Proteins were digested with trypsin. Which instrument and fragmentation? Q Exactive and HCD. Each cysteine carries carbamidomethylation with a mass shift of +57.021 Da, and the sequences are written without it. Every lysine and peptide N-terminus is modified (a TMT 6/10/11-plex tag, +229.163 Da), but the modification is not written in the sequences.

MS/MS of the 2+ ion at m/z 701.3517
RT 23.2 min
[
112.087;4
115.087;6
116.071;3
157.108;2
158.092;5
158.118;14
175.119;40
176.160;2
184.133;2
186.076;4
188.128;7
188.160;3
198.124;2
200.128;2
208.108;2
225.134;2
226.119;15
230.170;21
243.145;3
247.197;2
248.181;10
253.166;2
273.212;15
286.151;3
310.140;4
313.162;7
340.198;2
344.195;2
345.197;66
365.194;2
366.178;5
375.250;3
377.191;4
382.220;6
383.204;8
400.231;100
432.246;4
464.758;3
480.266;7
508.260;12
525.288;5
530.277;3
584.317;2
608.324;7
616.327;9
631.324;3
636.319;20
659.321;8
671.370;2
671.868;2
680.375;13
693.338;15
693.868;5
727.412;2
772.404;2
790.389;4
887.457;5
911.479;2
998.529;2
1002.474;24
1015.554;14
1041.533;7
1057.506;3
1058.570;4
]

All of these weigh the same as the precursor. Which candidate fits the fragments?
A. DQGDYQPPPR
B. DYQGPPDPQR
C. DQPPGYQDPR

Best fit: B
A count of matched b and y ions gives 4 for A, 9 for B and 4 for C.

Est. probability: 99%
Ions assigned:
ion	m/z
imm(R-NH3)	112.087
y1-H2O	157.108
y1-NH3	158.092
y1	175.119
int(PQ-CO)	198.124
int(PQ)	226.119
intact tag	230.170
y2-NH3	286.151
int(PPD)	310.140
b1	345.197
y3-H2O	382.220
y3-NH3	383.204
y3	400.231
a2	480.266
b2	508.260
a3	608.324
b3	636.319
b4	693.338
b5	790.389
b7	1002.474
y9	1057.506